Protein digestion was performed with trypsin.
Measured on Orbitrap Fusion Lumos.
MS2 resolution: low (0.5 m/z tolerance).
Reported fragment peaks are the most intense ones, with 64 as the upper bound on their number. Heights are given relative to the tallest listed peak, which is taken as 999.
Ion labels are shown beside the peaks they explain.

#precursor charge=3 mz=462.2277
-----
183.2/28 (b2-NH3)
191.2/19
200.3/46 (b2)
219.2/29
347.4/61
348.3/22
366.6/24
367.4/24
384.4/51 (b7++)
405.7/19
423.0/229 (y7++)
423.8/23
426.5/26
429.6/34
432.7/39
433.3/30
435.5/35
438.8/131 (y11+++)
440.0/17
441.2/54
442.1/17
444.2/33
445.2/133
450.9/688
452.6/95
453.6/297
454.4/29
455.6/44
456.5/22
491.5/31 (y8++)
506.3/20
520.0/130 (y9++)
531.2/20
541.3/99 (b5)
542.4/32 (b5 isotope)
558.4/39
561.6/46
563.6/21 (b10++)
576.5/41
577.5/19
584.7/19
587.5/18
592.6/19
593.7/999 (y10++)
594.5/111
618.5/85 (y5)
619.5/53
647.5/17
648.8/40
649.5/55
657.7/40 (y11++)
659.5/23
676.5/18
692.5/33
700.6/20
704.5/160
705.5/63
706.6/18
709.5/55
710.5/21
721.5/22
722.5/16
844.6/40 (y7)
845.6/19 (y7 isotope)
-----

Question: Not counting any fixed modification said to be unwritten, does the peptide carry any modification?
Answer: Yes, this peptide has oxidation on M3.

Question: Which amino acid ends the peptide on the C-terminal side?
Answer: Lysine, symbol K.

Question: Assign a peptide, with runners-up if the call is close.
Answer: AQM[Oxidation]GHPEPFNLK
Conf.: near certain
Other candidates: n/a

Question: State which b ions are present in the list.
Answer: b2, b5, b7 and b10.

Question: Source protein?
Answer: non-reducing end alpha-L-arabinofuranosidase (SELMODRAFT_267967, D8RYZ7), residues 348 to 359.

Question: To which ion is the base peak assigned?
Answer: The peak at m/z 593.7 belongs to y10++, i.e. the last 10 residues (MGHPEPFNLK), charge 2+.

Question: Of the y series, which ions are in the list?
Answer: y5, y7, y8, y9, y10 and y11.